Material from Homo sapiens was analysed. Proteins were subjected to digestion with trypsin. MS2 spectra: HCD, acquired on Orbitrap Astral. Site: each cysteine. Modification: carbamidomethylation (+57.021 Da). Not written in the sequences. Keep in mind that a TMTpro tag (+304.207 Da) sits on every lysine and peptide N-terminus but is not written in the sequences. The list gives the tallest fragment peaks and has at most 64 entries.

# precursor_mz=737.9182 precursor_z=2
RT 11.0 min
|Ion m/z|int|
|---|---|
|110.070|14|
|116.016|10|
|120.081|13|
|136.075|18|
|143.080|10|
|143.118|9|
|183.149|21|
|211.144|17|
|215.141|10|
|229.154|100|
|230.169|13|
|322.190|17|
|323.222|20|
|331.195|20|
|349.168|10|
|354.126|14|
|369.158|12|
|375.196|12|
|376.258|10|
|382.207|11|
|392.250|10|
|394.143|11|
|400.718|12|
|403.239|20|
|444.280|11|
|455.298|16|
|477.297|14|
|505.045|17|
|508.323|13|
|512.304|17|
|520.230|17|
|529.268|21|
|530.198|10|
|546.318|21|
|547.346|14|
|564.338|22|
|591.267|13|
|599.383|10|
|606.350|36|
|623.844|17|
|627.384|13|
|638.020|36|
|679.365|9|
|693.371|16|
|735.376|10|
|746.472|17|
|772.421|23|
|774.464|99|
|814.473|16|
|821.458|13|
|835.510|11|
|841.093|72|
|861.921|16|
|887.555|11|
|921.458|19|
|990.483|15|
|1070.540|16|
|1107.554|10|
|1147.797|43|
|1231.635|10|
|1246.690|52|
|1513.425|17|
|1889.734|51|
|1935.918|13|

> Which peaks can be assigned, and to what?
* 229.154 = y2
* 376.258 = b1
* 477.297 = b2
* 564.338 = b3
* 774.464 = b5
* 887.555 = b6
* 1246.690 = b9
* 211.144 = y2-H2O
* 546.318 = b3-H2O
* 746.472 = a5

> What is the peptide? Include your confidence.
1. ATSPLIEETPI	0.99

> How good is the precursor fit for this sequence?
Error in ppm: -2.2 (calculated m/z 737.9198).

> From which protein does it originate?
Ankyrin-2 (ANK2, Q01484), residues 1753 to 1763.

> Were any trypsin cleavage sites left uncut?
The peptide contains none.

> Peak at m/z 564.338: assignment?
Ion b3 is the peak at m/z 564.338: the first 3 residues (ATS), charge 1+.